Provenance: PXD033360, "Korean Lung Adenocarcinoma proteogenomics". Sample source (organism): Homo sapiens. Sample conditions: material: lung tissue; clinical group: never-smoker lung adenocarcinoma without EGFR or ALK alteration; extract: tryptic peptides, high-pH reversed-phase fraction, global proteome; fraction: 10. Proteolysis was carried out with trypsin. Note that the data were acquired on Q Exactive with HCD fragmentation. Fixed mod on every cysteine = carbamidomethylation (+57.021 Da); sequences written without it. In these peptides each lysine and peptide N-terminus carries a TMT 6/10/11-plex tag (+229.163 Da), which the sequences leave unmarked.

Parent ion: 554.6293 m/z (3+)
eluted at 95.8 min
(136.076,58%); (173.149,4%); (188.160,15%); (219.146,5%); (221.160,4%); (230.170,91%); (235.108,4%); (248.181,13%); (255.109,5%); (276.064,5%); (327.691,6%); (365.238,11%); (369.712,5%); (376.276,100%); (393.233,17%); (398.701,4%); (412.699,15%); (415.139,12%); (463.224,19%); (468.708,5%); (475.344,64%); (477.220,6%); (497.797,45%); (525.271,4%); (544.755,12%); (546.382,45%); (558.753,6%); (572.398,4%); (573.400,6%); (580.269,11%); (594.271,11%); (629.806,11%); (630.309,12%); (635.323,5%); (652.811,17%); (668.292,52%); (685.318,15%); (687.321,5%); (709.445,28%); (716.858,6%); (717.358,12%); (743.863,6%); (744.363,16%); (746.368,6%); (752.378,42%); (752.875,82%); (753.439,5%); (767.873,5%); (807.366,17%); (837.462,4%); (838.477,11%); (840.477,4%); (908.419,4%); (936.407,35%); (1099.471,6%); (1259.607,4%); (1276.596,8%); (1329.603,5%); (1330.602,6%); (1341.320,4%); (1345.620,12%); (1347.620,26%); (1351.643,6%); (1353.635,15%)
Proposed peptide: YCDREYAVK [firm, 99%]
Chemical formula: C68[13C]8H118N16[15N]2O21S
Mass error: +0.7 ppm
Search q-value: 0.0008
From protein: Extracellular matrix protein 1 (ECM1, Q16610)
Species: Homo sapiens
Residues whose order the peaks leave open: C2-D3
Marked peaks:
- 136.076: imm(Y)
- 230.170: tag ion
- 235.108: internal YA
- 276.064: internal CD
- 365.238: a1
- 376.276: y1
- 393.233: b1
- 412.699: b4++
- 468.708: b5-NH3++
- 475.344: y2
- 477.220: b5++
- 497.797: y6++
- 525.271: a2
- 546.382: y3
- 558.753: b6++
- 594.271: b7++
- 635.323: y8++
- 668.292: b3
- 709.445: y4
- 807.366: b4-NH3
- 936.407: b5-NH3
- 1099.471: b6-NH3